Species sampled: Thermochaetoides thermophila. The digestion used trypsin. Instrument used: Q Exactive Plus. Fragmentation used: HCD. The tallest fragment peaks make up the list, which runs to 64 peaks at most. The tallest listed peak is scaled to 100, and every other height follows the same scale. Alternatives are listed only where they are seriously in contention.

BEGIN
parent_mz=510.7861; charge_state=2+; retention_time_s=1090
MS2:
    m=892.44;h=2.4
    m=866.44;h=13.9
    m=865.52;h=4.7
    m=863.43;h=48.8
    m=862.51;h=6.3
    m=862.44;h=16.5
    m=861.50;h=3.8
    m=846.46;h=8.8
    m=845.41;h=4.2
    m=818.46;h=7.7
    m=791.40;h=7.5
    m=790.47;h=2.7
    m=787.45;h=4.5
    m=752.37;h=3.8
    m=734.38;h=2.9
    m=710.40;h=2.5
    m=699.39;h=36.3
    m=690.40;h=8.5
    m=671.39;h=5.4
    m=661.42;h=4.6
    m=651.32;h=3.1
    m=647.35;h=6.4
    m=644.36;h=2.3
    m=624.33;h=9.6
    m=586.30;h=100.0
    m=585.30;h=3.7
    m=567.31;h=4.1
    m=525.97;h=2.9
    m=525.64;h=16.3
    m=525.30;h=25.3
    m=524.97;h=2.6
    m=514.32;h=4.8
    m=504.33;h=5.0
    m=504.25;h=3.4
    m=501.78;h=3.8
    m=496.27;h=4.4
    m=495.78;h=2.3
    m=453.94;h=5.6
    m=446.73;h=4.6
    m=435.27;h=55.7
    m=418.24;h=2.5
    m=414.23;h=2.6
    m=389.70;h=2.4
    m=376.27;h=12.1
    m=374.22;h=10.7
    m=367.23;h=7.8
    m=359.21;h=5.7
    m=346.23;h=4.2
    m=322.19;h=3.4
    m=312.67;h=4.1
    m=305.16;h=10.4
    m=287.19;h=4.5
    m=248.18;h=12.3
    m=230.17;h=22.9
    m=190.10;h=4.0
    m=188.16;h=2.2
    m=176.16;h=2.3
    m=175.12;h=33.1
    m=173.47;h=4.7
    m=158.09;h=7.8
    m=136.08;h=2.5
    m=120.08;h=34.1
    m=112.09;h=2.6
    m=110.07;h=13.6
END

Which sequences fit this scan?
(+229.16)-GSPDLFR
How sure: 95%

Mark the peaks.
y1 (175.12), y2 (322.19), y3 (435.27), y5 (647.35), y6 (734.38), b1 (287.19), b2 (374.22), b4 (586.30), b5 (699.39), b6 (846.46), y1-NH3 (158.09), y2-NH3 (305.16), y3-NH3 (418.24), a2 (346.23), a5 (671.39), a6 (818.46), p-H2O++ (501.78), immonium R-NH3 (112.09), immonium F (120.08), intact tag (230.17)

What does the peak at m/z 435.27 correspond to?
Ion y3 is the peak at m/z 435.27: the last 3 residues (LFR), charge 1+.